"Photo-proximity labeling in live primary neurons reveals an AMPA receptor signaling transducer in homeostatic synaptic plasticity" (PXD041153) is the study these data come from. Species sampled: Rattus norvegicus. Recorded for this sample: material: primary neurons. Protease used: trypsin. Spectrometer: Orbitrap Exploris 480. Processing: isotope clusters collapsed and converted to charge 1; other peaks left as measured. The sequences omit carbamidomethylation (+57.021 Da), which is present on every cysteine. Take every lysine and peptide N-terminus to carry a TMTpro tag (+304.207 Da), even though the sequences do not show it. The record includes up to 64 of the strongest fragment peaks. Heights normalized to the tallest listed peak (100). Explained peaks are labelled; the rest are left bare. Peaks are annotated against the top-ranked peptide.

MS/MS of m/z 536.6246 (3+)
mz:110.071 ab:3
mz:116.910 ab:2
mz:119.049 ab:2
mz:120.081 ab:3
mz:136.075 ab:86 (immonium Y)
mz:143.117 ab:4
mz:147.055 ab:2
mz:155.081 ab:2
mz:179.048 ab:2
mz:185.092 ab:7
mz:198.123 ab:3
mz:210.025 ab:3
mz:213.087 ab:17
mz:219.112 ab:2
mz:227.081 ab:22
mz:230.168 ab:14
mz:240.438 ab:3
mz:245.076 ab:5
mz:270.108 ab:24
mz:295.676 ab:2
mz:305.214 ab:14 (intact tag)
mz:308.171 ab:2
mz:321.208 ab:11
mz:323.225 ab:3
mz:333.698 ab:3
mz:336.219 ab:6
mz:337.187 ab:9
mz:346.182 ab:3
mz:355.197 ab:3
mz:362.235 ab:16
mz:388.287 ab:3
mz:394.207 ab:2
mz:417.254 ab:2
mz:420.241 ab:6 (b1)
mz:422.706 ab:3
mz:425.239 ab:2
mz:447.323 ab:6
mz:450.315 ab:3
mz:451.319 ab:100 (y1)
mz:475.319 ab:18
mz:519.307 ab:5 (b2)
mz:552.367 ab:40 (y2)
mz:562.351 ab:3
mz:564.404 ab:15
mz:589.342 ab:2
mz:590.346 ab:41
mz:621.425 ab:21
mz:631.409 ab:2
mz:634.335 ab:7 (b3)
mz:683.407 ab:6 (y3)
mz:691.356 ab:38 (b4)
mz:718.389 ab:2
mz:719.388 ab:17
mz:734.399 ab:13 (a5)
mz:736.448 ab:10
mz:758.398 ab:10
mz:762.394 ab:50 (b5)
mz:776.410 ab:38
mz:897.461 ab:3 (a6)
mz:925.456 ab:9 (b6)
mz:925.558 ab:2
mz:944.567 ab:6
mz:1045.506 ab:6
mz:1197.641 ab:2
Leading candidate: DVDGAYMTK
ID confidence: 0.99
Mods: only the fixed ones
Chemical formula: C58[13C]14H116N12[15N]4O22S
Calculated monoisotopic mass: 1606.8522 Da
Precursor error: -0.1 ppm
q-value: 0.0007
Source protein: Keratin, type II cytoskeletal 1 (KRT1, P04264)
Residues: 290-298
Measured neutral mass: 1606.852 Da